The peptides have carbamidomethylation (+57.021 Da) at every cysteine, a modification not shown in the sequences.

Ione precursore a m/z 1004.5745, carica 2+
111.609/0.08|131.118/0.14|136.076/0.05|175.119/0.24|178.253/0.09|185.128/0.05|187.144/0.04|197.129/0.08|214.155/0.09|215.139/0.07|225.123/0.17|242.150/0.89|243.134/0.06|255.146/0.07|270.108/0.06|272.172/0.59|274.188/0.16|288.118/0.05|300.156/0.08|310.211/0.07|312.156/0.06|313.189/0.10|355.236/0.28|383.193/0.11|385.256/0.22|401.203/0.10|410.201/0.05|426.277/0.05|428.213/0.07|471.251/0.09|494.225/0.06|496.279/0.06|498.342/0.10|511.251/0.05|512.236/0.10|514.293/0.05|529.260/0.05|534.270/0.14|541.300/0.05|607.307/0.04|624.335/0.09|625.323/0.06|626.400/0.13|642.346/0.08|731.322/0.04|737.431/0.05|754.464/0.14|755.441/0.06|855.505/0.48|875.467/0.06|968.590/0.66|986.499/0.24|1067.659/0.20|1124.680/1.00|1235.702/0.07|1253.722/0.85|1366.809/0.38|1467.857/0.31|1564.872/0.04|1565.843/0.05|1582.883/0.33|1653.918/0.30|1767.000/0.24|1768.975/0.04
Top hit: IQLADTLEGVITQQLLPR (99%)
Mods: none; Precursor error: -1.0 ppm; Backbone bonds with an ion: 16 of 17; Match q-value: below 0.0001; Precursor neutral mass: 2007.134 Da; Stretches of unproven order: I1-Q2
Interpreted peaks: y1 +R 175.12 | y2 +P 272.17 | y3 +L 385.26 | y4 +L 498.34 | y5 +Q 626.40 | y6 +Q 754.46 | y7 +T 855.51 | y8 +I 968.59 | y9 +V 1067.66 | y10 +G 1124.68 | y11 +E 1253.72 | y12 +L 1366.81 | y13 +T 1467.86 | y14 +D 1582.88 | y15 +A 1653.92 | y16 +L 1767.00 | b2 +IQ 242.15 | b3 +L 355.24 | b5 +AD 541.30 | b6 +T 642.35 | y2-NH3 255.15 | y11-H2O 1235.70 | y14-H2O 1564.87 | y14-NH3 1565.84 | b2-NH3 225.12 | b6-H2O 624.34 | b6-NH3 625.32 | a2 214.16 | internal LA 185.13 | internal TL-CO 187.14 | internal TL-H2O 197.13 | internal TL 215.14 | internal LE 243.13 | internal ADT-H2O 270.11 | internal ADT 288.12 | internal LAD 300.16 | internal QLA 313.19 | internal LADT 401.20 | internal QLAD 428.21

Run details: Sample species: Moorella thermoacetica ATCC 39073. The sample: strain: ATCC 39073. Digestion protease: trypsin. Note that the data were acquired on Orbitrap Fusion Lumos with HCD fragmentation.